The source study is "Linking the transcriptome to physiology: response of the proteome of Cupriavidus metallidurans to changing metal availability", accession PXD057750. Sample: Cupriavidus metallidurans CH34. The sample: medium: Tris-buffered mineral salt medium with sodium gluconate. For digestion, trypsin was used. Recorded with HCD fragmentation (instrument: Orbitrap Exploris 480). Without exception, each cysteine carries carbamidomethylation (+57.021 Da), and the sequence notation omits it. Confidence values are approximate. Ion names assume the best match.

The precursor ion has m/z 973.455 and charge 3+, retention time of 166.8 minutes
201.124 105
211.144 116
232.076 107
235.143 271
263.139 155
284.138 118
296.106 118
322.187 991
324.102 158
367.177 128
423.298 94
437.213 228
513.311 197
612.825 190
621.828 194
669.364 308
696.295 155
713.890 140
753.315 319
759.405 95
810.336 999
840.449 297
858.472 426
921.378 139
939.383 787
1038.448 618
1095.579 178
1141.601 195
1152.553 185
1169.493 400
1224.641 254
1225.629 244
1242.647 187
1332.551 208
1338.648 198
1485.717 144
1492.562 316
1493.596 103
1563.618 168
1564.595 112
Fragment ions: 211.14 = int. PL, 232.08 = int. AC, 284.14 = int. PW, 296.11 = int. CY-CO, 322.19 = y2, 324.10 = int. CY, 423.30 = b4, 437.21 = y3, 696.30 = y6, 753.32 = y7, 810.34 = y8, 858.47 = b9, 921.38 = y9-H2O, 939.38 = y9, 1038.45 = y10, 1141.60 = b11, 1169.49 = y11, 1224.64 = b12-H2O, 1242.65 = b12, 1332.55 = y12, 1563.62 = y14
Rank 1: VPLIGFSGSPWTLACYMVEGGGSDDFR
Conf.: confident
Other contenders: -
Mods: only the fixed ones | Elemental formula: C131H192N32O40S2 | Intensity explained: 66% | Backbone bonds with an ion: 14 of 26 | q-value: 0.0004 | Protein: Uroporphyrinogen decarboxylase (hemE, Q1LHL3) | Location: 142-168 | Taxon: Cupriavidus metallidurans | Observed mass: 2917.343 Da